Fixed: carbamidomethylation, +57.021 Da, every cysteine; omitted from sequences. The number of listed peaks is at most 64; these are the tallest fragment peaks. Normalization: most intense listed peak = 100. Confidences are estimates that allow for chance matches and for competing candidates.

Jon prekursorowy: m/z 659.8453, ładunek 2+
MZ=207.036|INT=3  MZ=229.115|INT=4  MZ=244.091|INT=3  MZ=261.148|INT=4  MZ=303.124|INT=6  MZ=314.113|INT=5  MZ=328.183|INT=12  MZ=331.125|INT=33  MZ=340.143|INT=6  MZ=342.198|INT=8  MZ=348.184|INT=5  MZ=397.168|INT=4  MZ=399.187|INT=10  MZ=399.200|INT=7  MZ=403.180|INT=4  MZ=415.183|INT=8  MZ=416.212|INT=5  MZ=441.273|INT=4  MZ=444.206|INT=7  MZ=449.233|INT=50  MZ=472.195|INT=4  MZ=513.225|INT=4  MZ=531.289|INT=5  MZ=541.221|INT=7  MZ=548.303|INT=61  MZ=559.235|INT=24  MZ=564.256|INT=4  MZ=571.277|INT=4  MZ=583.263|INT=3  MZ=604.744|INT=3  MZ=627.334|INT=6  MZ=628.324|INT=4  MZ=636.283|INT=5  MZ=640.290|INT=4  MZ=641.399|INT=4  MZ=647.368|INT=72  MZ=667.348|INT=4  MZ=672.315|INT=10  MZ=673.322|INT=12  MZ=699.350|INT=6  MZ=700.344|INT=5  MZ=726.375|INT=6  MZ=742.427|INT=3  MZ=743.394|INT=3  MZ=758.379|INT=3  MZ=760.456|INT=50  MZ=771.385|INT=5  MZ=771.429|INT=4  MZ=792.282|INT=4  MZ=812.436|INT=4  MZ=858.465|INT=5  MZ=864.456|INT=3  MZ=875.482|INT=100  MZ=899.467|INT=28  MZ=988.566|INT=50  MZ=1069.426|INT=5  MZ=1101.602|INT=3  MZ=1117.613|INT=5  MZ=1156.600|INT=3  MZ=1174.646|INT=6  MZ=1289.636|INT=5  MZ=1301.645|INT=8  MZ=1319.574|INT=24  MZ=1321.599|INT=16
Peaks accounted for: 244.091 = internal GGE | 331.125 = b4 | 348.184 = y3 | 415.183 = internal GELD | 416.212 = a5 | 441.273 = internal LDIV | 444.206 = b5 | 449.233 = y4 | 541.221 = b6-18 | 548.303 = y5 | 559.235 = b6 | 647.368 = y6 | 672.315 = b7 | 743.394 = a8 | 760.456 = y7 | 771.385 = b8 | 858.465 = y8-17 | 875.482 = y8 | 988.566 = y9 | 1117.613 = y10 | 1156.600 = y11-18 | 1174.646 = y11
Match: SGGELDIVVTSNK
Estimated probability: 99%
Modified residues: none; Chemical formula: C55H95N15O22; Mass error: -1.2 ppm; Explained intensity: 66%; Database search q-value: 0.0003; Protein match: Protein PRRC1 (Prrc1, Q3UPH1); Position in protein: 252-264; Taxon: Mus musculus; Precursor neutral mass: 1317.676 Da

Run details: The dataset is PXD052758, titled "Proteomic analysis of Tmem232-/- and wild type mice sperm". The sample was sourced from Mus musculus. The sample: material: sperm from caudal epididymis; time: 8 weeks old; multiplexed genotypes: Tmem232 knockout and wild type. The proteins underwent trypsin digestion. These spectra were measured on timsTOF Pro. Peaks come from MaxQuant's processed lists, in which most multiply charged fragments are given as 1+.